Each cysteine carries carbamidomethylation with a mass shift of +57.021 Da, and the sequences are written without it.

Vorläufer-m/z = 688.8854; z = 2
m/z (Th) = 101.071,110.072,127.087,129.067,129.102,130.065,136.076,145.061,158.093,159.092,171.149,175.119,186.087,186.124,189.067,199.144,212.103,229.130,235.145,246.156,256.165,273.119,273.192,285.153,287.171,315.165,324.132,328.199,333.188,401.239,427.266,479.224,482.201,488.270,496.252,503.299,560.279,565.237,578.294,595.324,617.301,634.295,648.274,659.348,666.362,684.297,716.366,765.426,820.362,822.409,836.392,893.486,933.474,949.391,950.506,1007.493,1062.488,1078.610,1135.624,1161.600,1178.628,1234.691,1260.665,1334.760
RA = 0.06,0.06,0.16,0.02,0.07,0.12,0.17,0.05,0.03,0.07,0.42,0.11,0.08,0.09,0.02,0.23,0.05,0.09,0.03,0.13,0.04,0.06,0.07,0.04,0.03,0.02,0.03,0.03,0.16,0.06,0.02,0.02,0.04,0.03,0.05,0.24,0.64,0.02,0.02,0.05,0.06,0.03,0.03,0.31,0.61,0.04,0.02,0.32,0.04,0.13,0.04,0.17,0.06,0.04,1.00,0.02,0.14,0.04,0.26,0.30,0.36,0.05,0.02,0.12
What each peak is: 175.119 (y1 +R); 246.156 (y2 +A); 333.188 (y3 +S); 503.299 (y5 +GL); 666.362 (y6 +Y); 765.426 (y7 +V); 893.486 (y8 +Q); 950.506 (y9 +G); 1178.628 (y11 +GK(+43.01)); 199.144 (b2 +VV); 256.165 (b3 +G); 427.266 (b4 +K(+43.01)); 158.093 (y1-NH3); 229.130 (y2-NH3); 933.474 (y9-NH3); 1161.600 (y11-NH3); 1260.665 (y12-NH3); 595.324 (b6-NH3); 171.149 (a2); 186.087 (internal GQ); 328.199 (internal VGK(+43.01)); 101.071 (Q immonium); 136.076 (Y immonium)
Proposed peptide: VVGK(+43.01)GQVYGLSAR
Confidence: strong, 90%
Modified residues: carbamylation on K4 | Calculated mass: 1375.7572 Da | Error: -0.7 ppm | Share of listed intensity explained: 59% | From protein: Glucans biosynthesis protein G (opgG, Q9HUA5) | Protein positions: 172-184 | Taxon: Pseudomonas aeruginosa

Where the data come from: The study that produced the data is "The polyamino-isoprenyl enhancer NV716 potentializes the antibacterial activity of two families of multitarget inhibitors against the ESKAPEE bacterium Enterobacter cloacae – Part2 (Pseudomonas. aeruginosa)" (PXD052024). Sample origin: Pseudomonas aeruginosa BWHPSA046. Target proteins of the cyclophostin/cyclipostin analog inhibitor probe CyC32yne were captured from a total lysate of Pseudomonas aeruginosa PAO1 by click-chemistry activity-based protein profiling. Probe-treated lysate was compared with a DMSO control lysate by label-free proteomics. Conditions of this sample: strain: PAO1; material: total cell lysate; extract: streptavidin enrichment of desthiobiotin-clicked proteins. The protease here was trypsin. Tandem mass spectra were obtained on Q Exactive Plus. Fragment peaks have been charge-reduced to 1+ wherever their charge could be determined.